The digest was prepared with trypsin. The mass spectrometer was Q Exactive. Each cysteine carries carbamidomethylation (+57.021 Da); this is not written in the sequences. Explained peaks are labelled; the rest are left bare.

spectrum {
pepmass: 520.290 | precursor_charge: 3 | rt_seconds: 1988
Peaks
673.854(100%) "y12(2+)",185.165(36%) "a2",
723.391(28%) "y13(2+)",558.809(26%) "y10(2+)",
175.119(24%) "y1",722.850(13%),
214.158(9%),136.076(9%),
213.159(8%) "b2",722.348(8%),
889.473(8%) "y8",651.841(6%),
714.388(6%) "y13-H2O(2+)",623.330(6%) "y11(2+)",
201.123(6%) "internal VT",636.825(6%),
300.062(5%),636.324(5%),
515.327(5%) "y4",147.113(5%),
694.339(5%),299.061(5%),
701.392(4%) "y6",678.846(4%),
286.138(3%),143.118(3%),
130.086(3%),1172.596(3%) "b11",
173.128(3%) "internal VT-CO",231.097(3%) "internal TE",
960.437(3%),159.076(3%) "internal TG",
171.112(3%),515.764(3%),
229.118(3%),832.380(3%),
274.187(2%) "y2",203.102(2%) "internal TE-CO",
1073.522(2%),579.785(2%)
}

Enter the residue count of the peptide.
Peptide length = 14 residues.

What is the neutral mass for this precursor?
(m/z − 1.00728) × 3 = 1557.848 Da.

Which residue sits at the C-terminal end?
R = arginine.

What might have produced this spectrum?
{"IVTEARSTGEQIVR": "99%"}

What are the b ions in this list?
b2 and b11.